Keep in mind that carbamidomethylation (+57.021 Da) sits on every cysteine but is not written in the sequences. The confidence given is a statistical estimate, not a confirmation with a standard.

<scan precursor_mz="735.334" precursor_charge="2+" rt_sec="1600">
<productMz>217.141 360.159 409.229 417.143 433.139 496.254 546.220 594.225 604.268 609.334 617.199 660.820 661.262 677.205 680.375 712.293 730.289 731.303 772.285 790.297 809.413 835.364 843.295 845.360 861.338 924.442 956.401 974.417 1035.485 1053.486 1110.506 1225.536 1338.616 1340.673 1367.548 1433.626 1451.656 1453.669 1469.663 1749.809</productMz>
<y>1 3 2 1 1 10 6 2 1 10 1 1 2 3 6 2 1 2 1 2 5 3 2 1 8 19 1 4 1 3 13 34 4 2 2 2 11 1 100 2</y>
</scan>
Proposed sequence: MIDGEDEAISFSR (prob. 0.99)
Modified residues: none
Monoisotopic mass: 1468.6504 Da
Share of listed intensity explained: 84%
Measured neutral mass: 1468.653 Da
Order taken from the database: S10-R13
Matched peaks:
| m/z | ion |
|---|---|
| 217.141 | a2 |
| 360.159 | b3 |
| 496.254 | y4 |
| 546.220 | b5 |
| 604.268 | y11-H2O^2 |
| 609.334 | y5 |
| 680.375 | y6 |
| 772.285 | b7-H2O |
| 790.297 | b7 |
| 809.413 | y7 |
| 861.338 | b8 |
| 924.442 | y8 |
| 956.401 | b9-H2O |
| 974.417 | b9 |
| 1035.485 | y9-H2O |
| 1053.486 | y9 |
| 1110.506 | y10 |
| 1225.536 | y11 |
| 1338.616 | y12 |
| 1469.663 | precursor |

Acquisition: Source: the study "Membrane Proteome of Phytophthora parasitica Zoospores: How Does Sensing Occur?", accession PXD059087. Taxonomy: Phytophthora nicotianae. The sample was digested using trypsin. Instrument | timsTOF Pro.